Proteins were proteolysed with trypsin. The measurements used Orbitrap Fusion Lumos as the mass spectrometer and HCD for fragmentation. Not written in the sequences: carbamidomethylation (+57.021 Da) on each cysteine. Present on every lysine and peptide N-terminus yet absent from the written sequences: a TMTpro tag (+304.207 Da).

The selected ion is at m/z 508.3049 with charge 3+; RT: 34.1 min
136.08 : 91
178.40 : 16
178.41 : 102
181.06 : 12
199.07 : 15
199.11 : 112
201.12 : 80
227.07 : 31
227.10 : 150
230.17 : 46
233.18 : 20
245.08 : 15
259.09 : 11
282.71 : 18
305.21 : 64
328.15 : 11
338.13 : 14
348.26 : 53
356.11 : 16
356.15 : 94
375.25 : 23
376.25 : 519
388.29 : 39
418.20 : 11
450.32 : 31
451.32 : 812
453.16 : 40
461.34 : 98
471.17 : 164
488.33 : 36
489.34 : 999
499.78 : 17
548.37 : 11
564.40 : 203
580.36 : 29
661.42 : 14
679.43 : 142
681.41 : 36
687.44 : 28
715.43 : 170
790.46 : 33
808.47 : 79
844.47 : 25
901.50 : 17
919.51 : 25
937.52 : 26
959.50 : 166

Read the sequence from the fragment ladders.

Precursor (3+) at m/z 508.3049: neutral mass 1521.893 Da.

Stepping through the y ions from the C-terminus, beginning from water plus a proton (19.018):
y1 451.32: +432.30 = K(+304.21)
y2 564.40: +113.08 = L/I
y3 679.43: +115.03 = D
y4 808.47: +129.04 = E
y5 937.52: +129.05 = E
What remains between the final y ion and the whole peptide (MH+)? 585.38 = a gap (residues unknown)

In the b series, reading runs from the N-terminus and begins at a proton (1.007):
b1 376.25: +375.24 = A with the terminal +304.21
b2 489.34: +113.09 = L/I
b4 715.43: +226.09 = possibly E + P
b5 844.47: +129.04 = E
b6 959.50: +115.03 = D
Step from the final b ion to the whole peptide (MH+ - H2O): 545.39 = possibly K(+304.21) + L/I

Between the cleavages of b 489.34 and y 937.52, by the precursor mass: 97.05 = P

This spectrum was matched to AIPEEDLK, which has a computed mass of 1521.890 Da. The ladders do not distinguish L from I.

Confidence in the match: almost certain
Ion assignments:
- 199.11: internal-PE-28
- 227.07: internal-ED-18
- 227.10: internal-PE
- 245.08: internal-ED
- 259.09: internal-EE
- 282.71: y2^2+
- 305.21: tag ion
- 338.13: internal-PEE-18
- 348.26: a1
- 356.15: internal-PEE
- 376.25: b1
- 451.32: y1
- 461.34: a2
- 471.17: internal-PEED
- 489.34: b2
- 564.40: y2
- 661.42: y3-18
- 679.43: y3
- 687.44: a4
- 715.43: b4
- 790.46: y4-18
- 808.47: y4
- 844.47: b5
- 919.51: y5-18
- 937.52: y5
- 959.50: b6